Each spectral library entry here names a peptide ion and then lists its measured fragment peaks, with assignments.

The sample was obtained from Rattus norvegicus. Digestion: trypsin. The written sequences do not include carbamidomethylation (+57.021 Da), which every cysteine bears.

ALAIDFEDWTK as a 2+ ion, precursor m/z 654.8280
m/z: 101.071, ab: 5;
m/z: 110.071, ab: 9;
m/z: 114.066, ab: 11;
m/z: 116.071, ab: 4;
m/z: 120.081, ab: 39, id: immonium F;
m/z: 129.102, ab: 11, id: y(1)-H2O+;
m/z: 130.050, ab: 8;
m/z: 130.065, ab: 10;
m/z: 130.086, ab: 7, id: y(1)-NH3+;
m/z: 133.064, ab: 11;
m/z: 134.096, ab: 9;
m/z: 136.075, ab: 14;
m/z: 157.133, ab: 100, id: a(2)+;
m/z: 159.091, ab: 10, id: immonium W;
m/z: 164.037, ab: 8;
m/z: 175.118, ab: 9;
m/z: 175.147, ab: 9;
m/z: 181.144, ab: 32;
m/z: 185.128, ab: 65, id: b(2)+;
m/z: 189.094, ab: 6;
m/z: 199.180, ab: 13;
m/z: 225.134, ab: 25;
m/z: 227.174, ab: 10;
m/z: 233.164, ab: 7;
m/z: 235.107, ab: 10;
m/z: 248.159, ab: 11, id: y(2)+;
m/z: 249.145, ab: 12;
m/z: 255.101, ab: 9;
m/z: 256.164, ab: 23, id: b(3)+;
m/z: 257.080, ab: 9;
m/z: 263.102, ab: 10;
m/z: 301.070, ab: 49;
m/z: 302.073, ab: 57;
m/z: 364.135, ab: 9;
m/z: 381.143, ab: 14;
m/z: 382.147, ab: 33;
m/z: 392.144, ab: 7, id: internal DFE;
m/z: 409.138, ab: 14;
m/z: 410.141, ab: 21;
m/z: 425.177, ab: 8;
m/z: 434.238, ab: 13, id: y(3)+;
m/z: 435.239, ab: 14;
m/z: 479.227, ab: 33;
m/z: 507.170, ab: 7, id: internal DFED;
m/z: 549.266, ab: 6, id: y(4)+;
m/z: 693.365, ab: 7;
m/z: 821.420, ab: 8;
m/z: 825.372, ab: 7, id: y(6)+;
m/z: 940.402, ab: 16, id: y(7)+;
m/z: 1053.473, ab: 6;
m/z: 1124.522, ab: 9, id: y(9)+
Estimated confidence: high, 99%